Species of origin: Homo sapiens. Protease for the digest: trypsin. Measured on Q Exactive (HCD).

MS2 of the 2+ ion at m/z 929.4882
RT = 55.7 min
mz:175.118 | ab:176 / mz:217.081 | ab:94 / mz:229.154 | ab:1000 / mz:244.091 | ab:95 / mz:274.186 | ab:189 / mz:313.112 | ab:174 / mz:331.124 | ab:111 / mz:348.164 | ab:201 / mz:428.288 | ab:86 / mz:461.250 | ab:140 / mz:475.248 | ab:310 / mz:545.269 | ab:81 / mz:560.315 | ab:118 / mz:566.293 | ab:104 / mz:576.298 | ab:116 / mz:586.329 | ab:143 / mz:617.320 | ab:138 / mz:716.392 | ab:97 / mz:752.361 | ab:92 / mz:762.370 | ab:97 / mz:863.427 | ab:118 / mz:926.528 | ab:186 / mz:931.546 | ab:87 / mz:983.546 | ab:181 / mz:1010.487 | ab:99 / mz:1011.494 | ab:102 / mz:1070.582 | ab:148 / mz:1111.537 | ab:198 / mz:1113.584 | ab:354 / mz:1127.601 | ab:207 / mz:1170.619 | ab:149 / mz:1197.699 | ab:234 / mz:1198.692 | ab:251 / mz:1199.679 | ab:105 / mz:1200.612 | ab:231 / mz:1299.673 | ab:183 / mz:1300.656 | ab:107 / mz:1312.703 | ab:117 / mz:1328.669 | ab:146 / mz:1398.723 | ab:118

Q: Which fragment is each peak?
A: 175.118 is y1; 274.186 is y2; 617.320 is y5; 716.392 is y6; 926.528 is y8; 983.546 is y9; 1070.582 is y10; 1127.601 is y11

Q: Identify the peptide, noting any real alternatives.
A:
- GNARFGQGSGPIVLDDVR 0.90